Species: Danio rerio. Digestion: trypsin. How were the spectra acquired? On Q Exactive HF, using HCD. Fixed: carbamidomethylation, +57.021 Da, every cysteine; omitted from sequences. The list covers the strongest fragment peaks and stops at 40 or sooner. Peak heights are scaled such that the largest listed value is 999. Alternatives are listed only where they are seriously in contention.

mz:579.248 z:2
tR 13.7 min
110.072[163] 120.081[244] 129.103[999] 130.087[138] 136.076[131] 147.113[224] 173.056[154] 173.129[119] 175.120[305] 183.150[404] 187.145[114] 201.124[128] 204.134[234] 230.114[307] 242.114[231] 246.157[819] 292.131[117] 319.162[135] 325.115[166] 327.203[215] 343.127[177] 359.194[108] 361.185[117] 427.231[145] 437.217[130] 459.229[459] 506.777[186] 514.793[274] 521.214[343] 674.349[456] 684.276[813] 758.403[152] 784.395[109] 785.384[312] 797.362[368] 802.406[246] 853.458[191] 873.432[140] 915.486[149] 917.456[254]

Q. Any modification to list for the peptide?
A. Yes. Modification(s): deamidation on N8.

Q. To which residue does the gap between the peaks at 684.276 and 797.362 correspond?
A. Peak-to-peak difference 113.086; matches leucine or isoleucine (L/I), residue mass 113.084.

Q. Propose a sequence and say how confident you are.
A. GDSTLYCN(+0.98)AR
Estimated confidence: very strong
Could also be: n/a

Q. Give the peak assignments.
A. imm Y 136.076, b2 173.056, y1 175.120, y2 246.157, b4-H2O 343.127, y3 361.185, y4 521.214, y5 684.276, y6 797.362

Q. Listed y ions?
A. y1, y2, y3, y4, y5 and y6.

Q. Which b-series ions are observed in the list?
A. b2.

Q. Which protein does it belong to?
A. Uncharacterized protein isoform X1 (neu3.4, A0AC58IA72), residues 272 to 281; it is shared, with other genes numbering 1.

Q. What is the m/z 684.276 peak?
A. m/z 684.276 = y5; the last 5 residues (YCNAR), charge 1+.